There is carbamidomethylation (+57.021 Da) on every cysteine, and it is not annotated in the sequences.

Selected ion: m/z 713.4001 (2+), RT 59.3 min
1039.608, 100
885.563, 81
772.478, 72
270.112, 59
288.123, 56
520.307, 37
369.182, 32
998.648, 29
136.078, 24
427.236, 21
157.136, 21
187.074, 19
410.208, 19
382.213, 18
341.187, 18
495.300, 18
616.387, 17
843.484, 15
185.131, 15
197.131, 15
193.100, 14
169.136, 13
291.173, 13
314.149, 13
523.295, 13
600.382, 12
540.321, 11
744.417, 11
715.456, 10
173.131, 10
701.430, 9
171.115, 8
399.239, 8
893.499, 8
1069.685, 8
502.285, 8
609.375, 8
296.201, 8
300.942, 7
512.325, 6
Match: GETVPVVLEAFHK
Reliability: secure, 99%
Lower-ranked matches: none
Modified residues: none | Elemental formula: C66H104N16O19 | Calculated mass: 1424.7664 Da | Error: +13.5 ppm | Matched intensity: 39% | Bonds covered: 6 of 12 | Observed mass: 1424.786 Da | Specificity: one end was not made by the enzyme | Residues whose order the peaks leave open: G1-E2, P5-V6, L8-E9, A10-K13
Ion assignments:
| m/z | ion |
|---|---|
| 187.074 | b2 |
| 270.112 | b3-H2O |
| 288.123 | b3 |
| 296.201 | int(VPV) |
| 369.182 | b4-H2O |
| 502.285 | y4 |
| 520.307 | y9^2 |
| 744.417 | y6 |
| 843.484 | y7 |
| 1039.608 | y9 |

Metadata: Sample conditions: material: bacterial cells; medium: meat simulation medium; time: exponential growth phase. The proteins had been digested by trypsin. Instrument: Q Exactive HF-X; fragmentation: HCD.